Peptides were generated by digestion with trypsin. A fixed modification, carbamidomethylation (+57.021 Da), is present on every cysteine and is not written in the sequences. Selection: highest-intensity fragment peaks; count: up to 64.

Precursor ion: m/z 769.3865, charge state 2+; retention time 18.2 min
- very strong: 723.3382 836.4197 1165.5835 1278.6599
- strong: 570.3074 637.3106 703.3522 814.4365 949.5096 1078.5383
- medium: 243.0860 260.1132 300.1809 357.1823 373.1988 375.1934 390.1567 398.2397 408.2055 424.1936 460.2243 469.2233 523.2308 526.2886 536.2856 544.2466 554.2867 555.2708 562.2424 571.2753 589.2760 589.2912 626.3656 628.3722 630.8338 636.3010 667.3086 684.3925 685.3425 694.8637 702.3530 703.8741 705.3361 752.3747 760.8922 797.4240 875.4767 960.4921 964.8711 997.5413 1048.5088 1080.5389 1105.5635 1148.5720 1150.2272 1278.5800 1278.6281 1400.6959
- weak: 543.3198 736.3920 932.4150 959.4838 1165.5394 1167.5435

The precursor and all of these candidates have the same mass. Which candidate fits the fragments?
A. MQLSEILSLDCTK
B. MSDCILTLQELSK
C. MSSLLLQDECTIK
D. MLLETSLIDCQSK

A = MQLSEILSLDCTK.

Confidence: 99%
Peak labels:
243.09: b2-NH3
373.20: b3
460.22: b4
523.23: y4
589.28: b5
630.83: y11-H2O++
636.30: y5
694.86: y12-H2O++
702.35: b6
703.87: y12++
705.34: y6-H2O
723.34: y6
797.42: b7-H2O
836.42: y7
949.51: y8
997.54: b9-H2O
1078.54: y9
1148.57: y10-NH3
1165.58: y10
1278.66: y11